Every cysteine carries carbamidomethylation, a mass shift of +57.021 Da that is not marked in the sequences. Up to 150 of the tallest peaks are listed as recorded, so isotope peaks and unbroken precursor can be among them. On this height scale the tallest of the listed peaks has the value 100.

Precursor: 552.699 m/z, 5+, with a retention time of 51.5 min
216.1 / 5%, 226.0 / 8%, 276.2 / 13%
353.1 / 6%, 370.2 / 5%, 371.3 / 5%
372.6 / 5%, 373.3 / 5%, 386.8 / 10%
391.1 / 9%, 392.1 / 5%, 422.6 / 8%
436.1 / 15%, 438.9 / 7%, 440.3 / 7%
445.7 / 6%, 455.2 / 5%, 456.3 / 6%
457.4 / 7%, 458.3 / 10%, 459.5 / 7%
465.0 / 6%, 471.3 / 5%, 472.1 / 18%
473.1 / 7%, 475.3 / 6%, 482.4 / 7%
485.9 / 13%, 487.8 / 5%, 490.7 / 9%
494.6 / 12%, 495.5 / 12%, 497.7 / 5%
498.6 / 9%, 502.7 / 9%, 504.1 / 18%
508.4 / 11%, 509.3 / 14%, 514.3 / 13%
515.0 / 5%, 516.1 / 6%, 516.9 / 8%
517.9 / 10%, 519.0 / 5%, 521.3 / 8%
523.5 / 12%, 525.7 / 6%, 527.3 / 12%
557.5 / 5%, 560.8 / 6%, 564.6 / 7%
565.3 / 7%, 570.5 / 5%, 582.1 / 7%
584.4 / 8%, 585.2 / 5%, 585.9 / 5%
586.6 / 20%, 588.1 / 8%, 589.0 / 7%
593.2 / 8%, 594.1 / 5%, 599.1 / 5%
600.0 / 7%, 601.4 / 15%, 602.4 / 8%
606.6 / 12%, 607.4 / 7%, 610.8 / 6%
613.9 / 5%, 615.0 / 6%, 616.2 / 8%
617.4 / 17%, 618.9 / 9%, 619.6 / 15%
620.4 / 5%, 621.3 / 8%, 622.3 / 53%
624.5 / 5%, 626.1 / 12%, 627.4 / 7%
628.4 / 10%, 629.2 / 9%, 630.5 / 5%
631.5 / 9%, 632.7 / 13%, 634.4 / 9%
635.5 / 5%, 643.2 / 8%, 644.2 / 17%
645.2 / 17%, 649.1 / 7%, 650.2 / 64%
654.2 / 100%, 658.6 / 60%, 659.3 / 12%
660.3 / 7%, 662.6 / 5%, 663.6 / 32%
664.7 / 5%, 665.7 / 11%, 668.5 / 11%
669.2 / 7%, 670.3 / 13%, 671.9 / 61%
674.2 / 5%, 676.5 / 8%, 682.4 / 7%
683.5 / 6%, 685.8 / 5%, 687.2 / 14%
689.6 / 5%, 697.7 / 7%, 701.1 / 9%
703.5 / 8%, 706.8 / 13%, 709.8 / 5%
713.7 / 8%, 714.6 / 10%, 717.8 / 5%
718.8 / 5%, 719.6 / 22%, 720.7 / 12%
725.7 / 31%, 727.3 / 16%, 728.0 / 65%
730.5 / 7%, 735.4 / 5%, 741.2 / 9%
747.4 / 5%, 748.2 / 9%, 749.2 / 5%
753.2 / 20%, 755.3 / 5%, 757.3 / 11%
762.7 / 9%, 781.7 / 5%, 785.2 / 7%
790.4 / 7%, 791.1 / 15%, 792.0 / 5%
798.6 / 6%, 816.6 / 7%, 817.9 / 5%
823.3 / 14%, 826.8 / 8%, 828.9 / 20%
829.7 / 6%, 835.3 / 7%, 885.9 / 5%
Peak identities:
ion	m/z
y(2)	276.2
y(5)	619.6
y(12)²⁺	654.2
y(20)³⁺	725.7
b(5)	586.6
b(8)²⁺	436.1
b(12)²⁺	663.6
y(5) M+1	620.4
ID: RITSQGNLVRSLKSQGASKEDIDKE (prob. 99%)
Mods: none; Molecular formula: C114H199N37O42; Matched intensity: 14%; Protein: Histidine--tRNA ligase, mitochondrial (hts1, O43011); Order not fixed by the main ion series: R1-Q5, G6-L8, V9-L12, S14-E20, D21-D23, K24-E25

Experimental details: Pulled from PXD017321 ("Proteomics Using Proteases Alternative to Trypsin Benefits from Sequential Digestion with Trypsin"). Derived from Schizosaccharomyces pombe OY26. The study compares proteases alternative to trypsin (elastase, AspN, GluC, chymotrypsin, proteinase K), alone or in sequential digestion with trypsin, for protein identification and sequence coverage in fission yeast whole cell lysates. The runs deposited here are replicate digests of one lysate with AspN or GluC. Cells lysed in RIPA with protease inhibitors, short in-gel run on 4-12% Bis-Tris gel, reduction/alkylation, in-gel digestion (AspN or GluC, 16 h), C18 StageTip desalting; nanoLC C18 110 min gradient, Orbitrap Elite, top-20 CID in ion trap. Sample conditions: strain: oy26; material: whole cell lysate; extract: in-gel digest with GluC. Enzyme: Glu-C. The measurements used LTQ Orbitrap Elite as the mass spectrometer and CID for fragmentation. Expect fragment mass errors of up to 0.5 m/z.